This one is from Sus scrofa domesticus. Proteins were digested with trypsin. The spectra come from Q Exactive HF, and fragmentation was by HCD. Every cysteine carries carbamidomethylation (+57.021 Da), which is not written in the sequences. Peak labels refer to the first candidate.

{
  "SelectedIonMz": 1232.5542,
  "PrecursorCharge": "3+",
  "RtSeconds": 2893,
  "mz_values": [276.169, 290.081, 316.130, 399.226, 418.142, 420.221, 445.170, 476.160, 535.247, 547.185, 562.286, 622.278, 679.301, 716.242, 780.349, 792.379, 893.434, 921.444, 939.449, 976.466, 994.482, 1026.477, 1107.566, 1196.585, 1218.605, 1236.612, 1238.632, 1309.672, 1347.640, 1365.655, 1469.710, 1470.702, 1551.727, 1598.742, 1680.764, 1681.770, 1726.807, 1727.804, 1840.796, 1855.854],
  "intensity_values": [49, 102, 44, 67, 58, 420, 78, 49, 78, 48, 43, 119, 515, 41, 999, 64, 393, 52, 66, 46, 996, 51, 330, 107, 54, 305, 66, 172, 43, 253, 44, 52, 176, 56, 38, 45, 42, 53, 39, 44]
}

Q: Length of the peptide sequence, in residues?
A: 31 amino acid residues.

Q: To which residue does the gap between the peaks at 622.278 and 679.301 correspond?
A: The observed gap, 57.023, agrees with the residue mass of glycine (G), 57.021.

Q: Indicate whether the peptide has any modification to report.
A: No modification to report.

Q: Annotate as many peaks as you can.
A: 276.17: y2 +TR; 420.22: y4 +GS; 535.25: y5 +D; 622.28: y6 +S; 679.30: y7 +G; 780.35: y8 +T; 893.43: y9 +I; 994.48: y10 +T; 1107.57: y11 +I; 1236.61: y12 +E; 1365.66: y13 +E; 1551.73: y14 +W; 1680.76: y15 +E; 1840.80: y16 +C; 399.23: b4; 562.29: b5 +Y; 792.38: b7 +ET; 939.45: b8 +F; 1196.59: b10 +KE; 1309.67: b11 +L; 1469.71: b12 +C; 1598.74: b13 +E; 1726.81: b14 +Q; 1855.85: b15 +E; 976.47: y10-18; 1218.61: y12-18; 1347.64: y13-18; 921.44: b8-18; 290.08: internal CE; 316.13: internal EW; 418.14: internal CEQ; 445.17: internal EWE; 476.16: internal CEW; 547.19: internal CEQE; 1470.70: b12 isotope; 1681.77: y15 isotope; 1727.80: b14 isotope

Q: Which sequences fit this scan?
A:
1. GLIDYETFKELCEQECEWEEITITGSDGSTR (confidence 0.99)

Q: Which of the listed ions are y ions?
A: y2, y4, y5, y6, y7, y8, y9, y10, y11, y12, y13, y14, y15 and y16.

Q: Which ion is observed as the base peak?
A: m/z 780.349 is y8: the last 8 residues (TGSDGSTR), charge 1+.

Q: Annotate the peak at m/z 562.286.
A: m/z 562.286 is b5: the first 5 residues (GLIDY), charge 1+.